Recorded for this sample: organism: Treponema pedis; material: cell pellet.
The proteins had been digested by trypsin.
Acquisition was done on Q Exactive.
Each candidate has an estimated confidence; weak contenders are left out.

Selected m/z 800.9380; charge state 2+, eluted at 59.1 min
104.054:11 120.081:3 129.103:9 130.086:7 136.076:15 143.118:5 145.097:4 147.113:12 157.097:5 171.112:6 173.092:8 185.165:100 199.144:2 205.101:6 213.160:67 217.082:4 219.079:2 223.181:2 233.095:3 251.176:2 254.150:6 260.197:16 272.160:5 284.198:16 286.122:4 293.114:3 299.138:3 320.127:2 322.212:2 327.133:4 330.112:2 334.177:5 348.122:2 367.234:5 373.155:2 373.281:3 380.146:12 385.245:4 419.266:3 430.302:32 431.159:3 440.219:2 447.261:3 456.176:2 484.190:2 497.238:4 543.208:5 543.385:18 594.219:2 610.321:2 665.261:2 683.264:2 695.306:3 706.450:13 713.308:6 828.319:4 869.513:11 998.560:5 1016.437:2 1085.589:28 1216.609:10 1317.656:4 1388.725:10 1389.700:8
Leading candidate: IVATMSEYYIGIIK [99%]
Elemental formula: C75H121N15O21S
Theoretical neutral mass: 1599.8582 Da
Mass error: +2.0 ppm
Matched intensity: 86%
Cleavages seen: 12 of 13
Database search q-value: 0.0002
From protein: (Fe-S)-binding protein (TPE_1246, S6A3P0)
Residues: 128-141
Measured neutral mass: 1599.861 Da
Marked peaks: 104.054: immonium M | 129.103: y1-H2O | 130.086: y1-NH3 | 136.076: immonium Y | 143.118: internal VA-CO | 145.097: internal AT-CO | 147.113: y1 | 171.112: internal VA | 173.092: internal AT | 185.165: a2 | 205.101: internal TM-CO | 213.160: b2 | 217.082: internal SE | 219.079: internal MS | 233.095: internal TM | 254.150: internal VAT-H2O | 260.197: y2 | 272.160: internal VAT | 284.198: b3 | 293.114: internal EY | 299.138: internal YY-CO | 320.127: internal TMS | 327.133: internal YY | 330.112: internal MSE-H2O | 334.177: internal YIG | 348.122: internal MSE | 367.234: b4-H2O | 373.281: y3 | 380.146: internal SEY | 385.245: b4 | 430.302: y4 | 440.219: internal YYI | 447.261: internal YIGI | 456.176: internal EYY | 497.238: internal YYIG | 543.208: internal SEYY | 543.385: y5 | 706.450: y6 | 869.513: y7 | 998.560: y8 | 1085.589: y9 | 1388.725: y12